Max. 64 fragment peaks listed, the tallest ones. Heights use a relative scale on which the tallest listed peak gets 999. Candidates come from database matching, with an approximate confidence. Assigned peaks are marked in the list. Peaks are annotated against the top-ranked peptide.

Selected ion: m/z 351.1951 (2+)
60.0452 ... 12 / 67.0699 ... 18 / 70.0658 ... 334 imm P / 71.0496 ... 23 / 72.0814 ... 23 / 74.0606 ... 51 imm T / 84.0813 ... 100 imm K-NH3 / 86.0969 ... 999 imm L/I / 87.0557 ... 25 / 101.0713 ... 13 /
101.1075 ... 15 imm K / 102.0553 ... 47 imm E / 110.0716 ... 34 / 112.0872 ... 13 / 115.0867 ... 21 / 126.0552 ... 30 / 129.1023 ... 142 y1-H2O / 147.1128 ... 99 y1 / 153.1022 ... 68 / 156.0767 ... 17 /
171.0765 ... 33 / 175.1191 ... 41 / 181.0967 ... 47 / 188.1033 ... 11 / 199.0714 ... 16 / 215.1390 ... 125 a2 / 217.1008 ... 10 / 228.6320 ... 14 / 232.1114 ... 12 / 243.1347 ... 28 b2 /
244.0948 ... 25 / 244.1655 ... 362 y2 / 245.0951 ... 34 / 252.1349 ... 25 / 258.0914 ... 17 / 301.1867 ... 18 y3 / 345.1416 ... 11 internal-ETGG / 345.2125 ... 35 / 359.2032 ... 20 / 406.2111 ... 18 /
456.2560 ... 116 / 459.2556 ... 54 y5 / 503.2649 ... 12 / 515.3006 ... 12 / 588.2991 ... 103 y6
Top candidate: LETGGPK
Assignment confidence: probable, 95%
Modifications: none
Molecular formula: C30H52N8O11
Calculated mass: 700.3756 Da
Mass error: +0.1 ppm
Explained intensity: 76%
Measured neutral mass: 700.376 Da

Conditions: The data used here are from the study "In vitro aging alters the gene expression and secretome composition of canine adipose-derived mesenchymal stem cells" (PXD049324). Taxonomy: Canis lupus familiaris. The study asks how in vitro aging (serial passaging) of canine adipose-derived mesenchymal stem cells changes their gene expression and secretome. Conditioned serum-free medium was collected from cells of six donors at passages 3 and 6 and analysed by LC-MS/MS proteomics. Recorded for this sample: strain: adipose-derived mesenchymal stem cells; material: secretome (conditioned culture medium); health: healthy donor; medium: serum-free DMEM low glucose, 48 h; extract: TCA/deoxycholate protein precipitation, trypsin digest. The enzyme used for digestion was trypsin. These spectra were measured on Q Exactive Plus.